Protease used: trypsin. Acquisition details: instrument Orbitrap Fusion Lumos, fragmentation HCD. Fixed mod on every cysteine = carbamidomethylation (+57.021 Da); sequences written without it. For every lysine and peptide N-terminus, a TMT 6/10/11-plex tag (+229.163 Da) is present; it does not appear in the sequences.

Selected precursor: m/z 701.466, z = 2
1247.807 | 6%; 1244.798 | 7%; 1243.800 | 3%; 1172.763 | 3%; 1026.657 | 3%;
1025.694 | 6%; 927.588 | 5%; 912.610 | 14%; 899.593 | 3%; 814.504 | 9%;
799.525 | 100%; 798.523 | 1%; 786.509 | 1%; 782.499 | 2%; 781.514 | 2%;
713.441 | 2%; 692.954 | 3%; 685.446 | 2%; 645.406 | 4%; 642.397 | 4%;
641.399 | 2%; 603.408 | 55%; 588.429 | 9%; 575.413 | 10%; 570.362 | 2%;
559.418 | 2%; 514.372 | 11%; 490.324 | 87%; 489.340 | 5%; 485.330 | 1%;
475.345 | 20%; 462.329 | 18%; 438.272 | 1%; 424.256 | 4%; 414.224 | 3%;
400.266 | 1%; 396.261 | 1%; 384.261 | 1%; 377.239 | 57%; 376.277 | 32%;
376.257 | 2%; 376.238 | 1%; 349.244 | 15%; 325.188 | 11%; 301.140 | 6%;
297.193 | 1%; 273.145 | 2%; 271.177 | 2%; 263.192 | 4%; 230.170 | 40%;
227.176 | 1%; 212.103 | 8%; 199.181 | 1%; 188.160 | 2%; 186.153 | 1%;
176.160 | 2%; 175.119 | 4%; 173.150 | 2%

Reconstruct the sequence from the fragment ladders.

From precursor m/z 701.466 and charge 2+, the neutral mass comes to 1400.917 Da.

y ions, from the C-terminus, starting at water plus a proton (19.018):
y1 376.277: +357.259 = K(+229.16)
y2 475.345: +99.068 = V
y3 588.429: +113.084 = L/I
y5 799.525: +211.096 = a gap consistent with N + P
y6 912.610: +113.085 = L/I
y7 1025.694: +113.084 = L/I
MH+ exceeds the last y ion by 376.23, corresponding to F with the terminal +229.16

Beginning at a proton (1.007), read the b ions from the N-terminus:
b1 377.239: +376.232 = F with the terminal +229.16
b2 490.324: +113.085 = L/I
b3 603.408: +113.084 = L/I
b5 814.504: +211.096 = a gap consistent with N + P
b6 927.588: +113.084 = L/I
b7 1026.657: +99.069 = V
From the last b ion up to MH+ less water: 357.26 = K(+229.16)

Sequence with mass gaps: FLL<gap 211.096>LVK. Any L could be I.

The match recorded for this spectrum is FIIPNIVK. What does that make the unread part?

PN weighs 211.096, for the gap of 211.096.
Total: 1400.916 Da calculated, 1400.917 Da from the precursor.

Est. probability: 99%
Fragment matches: 376.277 -> y1, 475.345 -> y2, 588.429 -> y3, 799.525 -> y5, 400.266 -> y5++, 912.610 -> y6, 1025.694 -> y7, 377.239 -> b1, 490.324 -> b2, 603.408 -> b3, 814.504 -> b5, 927.588 -> b6, 1026.657 -> b7, 685.446 -> y4-NH3, 782.499 -> y5-NH3, 349.244 -> a1, 462.329 -> a2, 575.413 -> a3, 786.509 -> a5, 899.593 -> a6, 692.954 -> parent-NH3++, 199.181 -> internal II-CO, 212.103 -> internal PN, 227.176 -> internal II, 325.188 -> internal IPN, 424.256 -> internal PNIV, 438.272 -> internal IIPN, 230.170 -> cleaved tag